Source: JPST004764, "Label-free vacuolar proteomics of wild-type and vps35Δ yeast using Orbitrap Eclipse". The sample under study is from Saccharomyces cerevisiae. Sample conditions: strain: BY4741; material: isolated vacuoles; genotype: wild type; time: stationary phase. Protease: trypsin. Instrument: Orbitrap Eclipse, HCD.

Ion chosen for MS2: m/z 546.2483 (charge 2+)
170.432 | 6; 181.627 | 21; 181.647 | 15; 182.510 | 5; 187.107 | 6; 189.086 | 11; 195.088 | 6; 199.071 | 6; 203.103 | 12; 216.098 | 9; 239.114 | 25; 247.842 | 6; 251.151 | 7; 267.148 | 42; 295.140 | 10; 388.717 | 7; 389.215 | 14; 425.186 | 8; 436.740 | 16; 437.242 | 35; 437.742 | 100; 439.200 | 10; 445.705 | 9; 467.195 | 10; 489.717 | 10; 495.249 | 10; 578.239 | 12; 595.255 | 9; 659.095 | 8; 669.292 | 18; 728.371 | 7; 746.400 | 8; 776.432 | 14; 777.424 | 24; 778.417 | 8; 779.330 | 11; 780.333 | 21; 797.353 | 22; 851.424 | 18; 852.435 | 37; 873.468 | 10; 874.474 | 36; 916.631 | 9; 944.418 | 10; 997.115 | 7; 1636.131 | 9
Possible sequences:
  FFQSNQHPS, probability 99%
PTMs: none; Elemental formula: C49H66N14O15; Calculated mass: 1090.4832 Da; Mass error: -1.1 ppm; Intensity explained: 22%; Bonds covered: 4 of 8; Protein: Coupling of ubiquitin conjugation to ER degradation protein 1 (CUE1, P38428); Position in protein: 22-30; Species: Saccharomyces cerevisiae; Termini: one end was not made by the enzyme; Order not shown by the fragments: S4-H7, P8-S9
Labelled peaks: 203.10 y2; 267.15 a2; 295.14 b2; 467.20 int(SNQH); 669.29 y6; 779.33 y7-H2O; 780.33 y7-NH3; 797.35 y7; 944.42 y8